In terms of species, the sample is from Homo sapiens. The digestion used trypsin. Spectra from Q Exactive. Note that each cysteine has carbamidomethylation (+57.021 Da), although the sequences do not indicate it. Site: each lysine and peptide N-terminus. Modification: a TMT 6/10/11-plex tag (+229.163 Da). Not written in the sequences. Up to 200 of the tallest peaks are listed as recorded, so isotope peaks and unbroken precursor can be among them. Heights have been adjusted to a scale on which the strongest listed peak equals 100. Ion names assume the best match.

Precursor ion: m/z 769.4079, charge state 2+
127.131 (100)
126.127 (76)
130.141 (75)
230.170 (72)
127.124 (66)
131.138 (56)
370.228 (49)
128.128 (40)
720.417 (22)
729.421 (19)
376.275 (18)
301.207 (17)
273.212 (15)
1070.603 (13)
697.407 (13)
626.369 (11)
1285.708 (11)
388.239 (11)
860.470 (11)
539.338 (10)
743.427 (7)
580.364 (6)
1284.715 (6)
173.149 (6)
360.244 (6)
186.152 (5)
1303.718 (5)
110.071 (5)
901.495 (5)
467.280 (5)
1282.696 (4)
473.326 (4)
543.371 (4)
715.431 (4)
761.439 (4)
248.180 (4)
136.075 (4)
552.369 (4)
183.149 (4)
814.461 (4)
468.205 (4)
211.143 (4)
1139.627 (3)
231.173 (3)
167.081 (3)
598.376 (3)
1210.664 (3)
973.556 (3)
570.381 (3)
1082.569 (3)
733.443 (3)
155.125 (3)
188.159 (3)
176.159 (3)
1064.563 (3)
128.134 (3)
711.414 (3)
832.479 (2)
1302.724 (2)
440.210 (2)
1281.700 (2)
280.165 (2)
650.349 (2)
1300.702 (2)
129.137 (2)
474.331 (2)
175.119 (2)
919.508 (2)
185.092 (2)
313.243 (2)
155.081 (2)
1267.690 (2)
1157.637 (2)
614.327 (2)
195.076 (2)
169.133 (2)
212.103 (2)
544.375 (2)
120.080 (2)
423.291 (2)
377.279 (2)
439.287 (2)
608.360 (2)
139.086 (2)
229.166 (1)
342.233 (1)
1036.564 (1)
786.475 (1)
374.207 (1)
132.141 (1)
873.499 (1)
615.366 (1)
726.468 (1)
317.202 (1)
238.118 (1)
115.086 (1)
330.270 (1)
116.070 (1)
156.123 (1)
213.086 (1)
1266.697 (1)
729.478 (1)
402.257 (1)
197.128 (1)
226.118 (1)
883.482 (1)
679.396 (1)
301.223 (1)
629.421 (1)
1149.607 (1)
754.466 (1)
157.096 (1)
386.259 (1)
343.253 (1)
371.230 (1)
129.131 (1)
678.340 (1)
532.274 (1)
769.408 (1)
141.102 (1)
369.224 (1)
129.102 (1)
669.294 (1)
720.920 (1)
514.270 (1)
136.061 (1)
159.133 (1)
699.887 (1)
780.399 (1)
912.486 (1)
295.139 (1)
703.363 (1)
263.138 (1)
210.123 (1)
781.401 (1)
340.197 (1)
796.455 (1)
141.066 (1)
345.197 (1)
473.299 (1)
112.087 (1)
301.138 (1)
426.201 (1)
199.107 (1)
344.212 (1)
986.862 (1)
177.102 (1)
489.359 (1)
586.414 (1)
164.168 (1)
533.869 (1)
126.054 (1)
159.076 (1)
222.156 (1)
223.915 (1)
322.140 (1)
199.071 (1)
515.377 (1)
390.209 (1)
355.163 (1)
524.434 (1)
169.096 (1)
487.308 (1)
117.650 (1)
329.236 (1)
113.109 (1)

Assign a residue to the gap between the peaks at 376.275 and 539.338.
Delta = 163.063; match: tyrosine (Y) (residue mass 163.063).

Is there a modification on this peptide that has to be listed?
Yes - phosphorylation on S2.

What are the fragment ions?
376.275	y1 +K
539.338	y2 +Y
626.369	y3 +S
697.407	y4 +A
860.470	y5 +Y
973.556	y6 +L
1070.603	y7 +P
301.207	b1 +A
468.205	b2 +S[+79.9663]
678.340	b4 +PL
608.360	y3-H2O
679.396	y4-H2O
1139.627	y8-H3PO4
370.228	b2-H3PO4
467.280	b3-H3PO4
580.364	b4-H3PO4
743.427	b5-H3PO4
814.461	b6-H3PO4
901.495	b7-H3PO4
1064.563	b8-H3PO4
273.212	a1
440.210	a2
650.349	a4
720.417	precursor-H3PO4++
769.408	precursor++
141.066	AS-H2O internal
159.076	AS internal
183.149	PL-CO internal
211.143	PL internal
322.140	YAS internal
374.207	PLY internal
532.274	PLYAS internal
136.075	immonium Y
230.170	whole tag
126.127	tag reporter
127.124	tag reporter
127.131	tag reporter
128.128	tag reporter
128.134	tag reporter
129.131	tag reporter
129.137	tag reporter
130.141	tag reporter
131.138	tag reporter
132.141	tag reporter 13C
231.173	whole tag 13C
371.230	b2-H3PO4 13C
377.279	y1 13C
720.920	precursor-H3PO4++ 13C

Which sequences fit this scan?
AS[+79.9663]PLYASYK, probability 0.99

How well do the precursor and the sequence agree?
m/z calculated: 769.4070. Resulting error: +1.1 ppm.